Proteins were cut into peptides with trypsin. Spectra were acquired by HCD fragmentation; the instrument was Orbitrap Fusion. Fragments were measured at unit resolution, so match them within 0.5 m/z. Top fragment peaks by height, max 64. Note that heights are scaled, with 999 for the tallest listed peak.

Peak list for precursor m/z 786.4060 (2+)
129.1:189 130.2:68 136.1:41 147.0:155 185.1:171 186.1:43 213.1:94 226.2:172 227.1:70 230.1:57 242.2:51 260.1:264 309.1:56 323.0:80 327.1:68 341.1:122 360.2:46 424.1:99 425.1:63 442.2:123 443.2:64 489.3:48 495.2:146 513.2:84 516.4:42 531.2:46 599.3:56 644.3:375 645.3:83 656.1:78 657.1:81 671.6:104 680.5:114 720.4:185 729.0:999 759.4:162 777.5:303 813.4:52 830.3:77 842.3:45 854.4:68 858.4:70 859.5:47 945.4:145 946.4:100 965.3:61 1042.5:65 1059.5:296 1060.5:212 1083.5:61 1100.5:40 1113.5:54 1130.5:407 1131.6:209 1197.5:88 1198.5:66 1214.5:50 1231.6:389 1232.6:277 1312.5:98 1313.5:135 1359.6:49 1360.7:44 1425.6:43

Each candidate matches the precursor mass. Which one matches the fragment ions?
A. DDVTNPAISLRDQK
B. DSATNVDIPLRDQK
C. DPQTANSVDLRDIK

DPQTANSVDLRDIK, labeled C. Matched fragment ions of the b and y series: 5 for A, 7 for B and 23 for C.

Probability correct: 0.99
Labelled peaks: 129.1 -> y1-H2O; 147.0 -> y1; 185.1 -> a2; 213.1 -> b2; 242.2 -> y2-H2O; 260.1 -> y2; 323.0 -> b3-H2O; 341.1 -> b3; 424.1 -> b4-H2O; 442.2 -> b4; 495.2 -> b5-H2O; 513.2 -> b5 or y4-H2O; 531.2 -> y4; 644.3 -> y5; 645.3 -> y5 iso1; 680.5 -> y12 2+; 729.0 -> y13 2+; 759.4 -> y6; 777.5 -> prec-H2O 2+; 813.4 -> b8; 858.4 -> y7; 859.5 -> y7 iso1; 945.4 -> y8; 946.4 -> y8 iso1; 1042.5 -> y9-NH3; 1059.5 -> y9; 1060.5 -> y9 iso1; 1113.5 -> y10-NH3; 1130.5 -> y10; 1131.6 -> y10 iso1; 1197.5 -> b11; 1198.5 -> b11 iso1; 1214.5 -> y11-NH3; 1231.6 -> y11; 1232.6 -> y11 iso1; 1312.5 -> b12; 1359.6 -> y12; 1360.7 -> y12 iso1; 1425.6 -> b13